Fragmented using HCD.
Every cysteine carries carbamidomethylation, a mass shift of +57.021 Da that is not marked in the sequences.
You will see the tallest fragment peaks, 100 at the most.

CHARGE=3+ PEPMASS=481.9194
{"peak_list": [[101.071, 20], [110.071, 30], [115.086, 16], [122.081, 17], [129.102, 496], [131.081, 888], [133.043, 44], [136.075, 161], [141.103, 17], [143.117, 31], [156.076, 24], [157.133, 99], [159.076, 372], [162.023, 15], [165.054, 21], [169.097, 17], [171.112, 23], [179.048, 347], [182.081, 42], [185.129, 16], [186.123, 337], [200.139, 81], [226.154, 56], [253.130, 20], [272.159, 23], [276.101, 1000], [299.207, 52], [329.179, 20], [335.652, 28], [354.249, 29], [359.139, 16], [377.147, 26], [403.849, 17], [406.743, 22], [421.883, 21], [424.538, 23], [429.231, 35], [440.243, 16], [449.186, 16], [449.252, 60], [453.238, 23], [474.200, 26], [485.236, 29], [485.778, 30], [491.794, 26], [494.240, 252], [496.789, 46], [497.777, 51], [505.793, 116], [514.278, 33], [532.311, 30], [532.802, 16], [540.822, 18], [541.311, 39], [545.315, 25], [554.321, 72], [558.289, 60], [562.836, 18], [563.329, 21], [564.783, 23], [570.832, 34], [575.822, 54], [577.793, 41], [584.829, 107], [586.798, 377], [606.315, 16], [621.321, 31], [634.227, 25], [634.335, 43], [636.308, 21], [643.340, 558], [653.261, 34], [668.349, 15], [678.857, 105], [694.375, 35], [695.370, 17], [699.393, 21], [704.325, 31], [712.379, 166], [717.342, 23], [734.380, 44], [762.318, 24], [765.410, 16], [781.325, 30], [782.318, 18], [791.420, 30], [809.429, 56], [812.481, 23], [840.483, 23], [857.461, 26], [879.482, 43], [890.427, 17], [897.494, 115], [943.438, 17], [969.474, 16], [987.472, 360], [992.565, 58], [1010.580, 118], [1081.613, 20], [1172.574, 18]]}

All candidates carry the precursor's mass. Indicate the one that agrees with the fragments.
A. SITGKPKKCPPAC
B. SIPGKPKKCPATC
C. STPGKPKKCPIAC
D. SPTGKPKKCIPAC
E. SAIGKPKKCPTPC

The answer is E, SAIGKPKKCPTPC.

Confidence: 0.99
Fragment ions: 179.048: y1+ | 276.101: y2+ | 377.147: y3+ | 474.200: y4+ | 634.227: y5+ | 762.318: y6+ | 890.427: y7+ | 987.472: y8+ | 494.240: y8++ | 558.289: y9++ | 586.798: y10++ | 643.340: y11++ | 429.231: y11+++ | 678.857: y12++ | 159.076: b2+ | 272.159: b3+ | 329.179: b4+ | 485.778: b9++ | 584.829: b11++ | 359.139: y3-H2O+ | 485.236: y8-H2O++ | 577.793: y10-H2O++ | 634.335: y11-H2O++ | 575.822: b11-H2O++ | 131.081: a2+ | 143.117: internal-IG-CO | 157.133: internal-AI-CO | 171.112: internal-IG | 185.129: internal-AI | 186.123: internal-GK | 226.154: internal-KP | 299.207: internal-IGK | 354.249: internal-KPK | 514.278: internal-PKKC | 712.379: internal-PKKCPT | 133.043: immonium C(cam)